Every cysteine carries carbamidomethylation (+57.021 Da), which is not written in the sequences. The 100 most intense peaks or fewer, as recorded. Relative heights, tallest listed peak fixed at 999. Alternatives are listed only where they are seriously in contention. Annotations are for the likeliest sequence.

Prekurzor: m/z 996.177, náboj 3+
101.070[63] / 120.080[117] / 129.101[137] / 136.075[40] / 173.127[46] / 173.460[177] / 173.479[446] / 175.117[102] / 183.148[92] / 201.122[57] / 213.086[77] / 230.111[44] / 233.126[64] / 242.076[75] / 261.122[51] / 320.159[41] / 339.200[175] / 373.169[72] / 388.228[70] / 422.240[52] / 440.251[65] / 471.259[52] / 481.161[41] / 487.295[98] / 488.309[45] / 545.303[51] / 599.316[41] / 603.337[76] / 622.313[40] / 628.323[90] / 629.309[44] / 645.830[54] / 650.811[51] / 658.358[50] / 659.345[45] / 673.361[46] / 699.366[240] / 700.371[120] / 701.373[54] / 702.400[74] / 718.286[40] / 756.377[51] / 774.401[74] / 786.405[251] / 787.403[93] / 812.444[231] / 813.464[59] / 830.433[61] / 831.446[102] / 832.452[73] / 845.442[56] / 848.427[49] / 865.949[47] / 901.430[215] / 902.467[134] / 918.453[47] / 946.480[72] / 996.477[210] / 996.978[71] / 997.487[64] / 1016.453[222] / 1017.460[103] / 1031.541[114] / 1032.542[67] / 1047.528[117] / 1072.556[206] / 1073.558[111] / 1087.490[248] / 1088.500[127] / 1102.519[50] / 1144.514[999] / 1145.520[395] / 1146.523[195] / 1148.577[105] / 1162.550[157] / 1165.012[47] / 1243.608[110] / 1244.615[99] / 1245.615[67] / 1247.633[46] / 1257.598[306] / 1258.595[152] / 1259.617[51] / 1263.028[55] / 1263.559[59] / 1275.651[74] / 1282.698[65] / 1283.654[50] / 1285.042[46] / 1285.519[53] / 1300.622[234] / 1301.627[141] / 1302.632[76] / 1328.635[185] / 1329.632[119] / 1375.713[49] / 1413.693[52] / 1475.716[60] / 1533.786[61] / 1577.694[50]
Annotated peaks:
mz,ion
1144.514,y12
1145.520,y12 M+1
1257.598,y13
786.405,y8
1087.490,y11
699.366,b6
812.444,b7
1016.453,y10
901.430,y9
1072.556,b9
1146.523,y12 M+2
1328.635,y14
339.200,int QLP
1258.595,y13 M+1
1088.500,y11 M+1
700.371,b6 M+1
1329.632,y14 M+1
120.080,immonium F
1073.558,b9 M+1
1017.460,y10 M+1
175.117,y1
487.295,y5
787.403,y8 M+1
213.086,int PD
388.228,y4
1282.698,b11
233.126,int PY-CO
101.070,immonium Q
1475.716,y15
701.373,b6 M+2
471.259,int LPYP
261.122,int PY
629.309,y13++
230.111,int QT
599.316,int PYPIQ
320.159,int TFA
136.075,immonium Y
Peptide: LAKEEQLPYPIQTFAIGADDSPDVAAAR, probability 99%
Chemical formula: C133H208N34O44 | Calculated mass: 2985.5084 Da | Explained intensity: 53% | Cleavages seen: 15 of 27 | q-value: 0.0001 | Protein match: Asparagine synthetase [glutamine-hydrolyzing] (ROHU_030031, A0A498M0X4) | Organism: Labeo rohita

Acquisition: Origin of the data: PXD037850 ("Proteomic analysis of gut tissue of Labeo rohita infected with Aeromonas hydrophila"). Source organism: Labeo rohita. Experimental condition: material: intestine tissue; treatment: vehicle (PBS injection); time: 48 hours post infection. enzyme=trypsin. MS/MS on Orbitrap Fusion, fragmentation by HCD.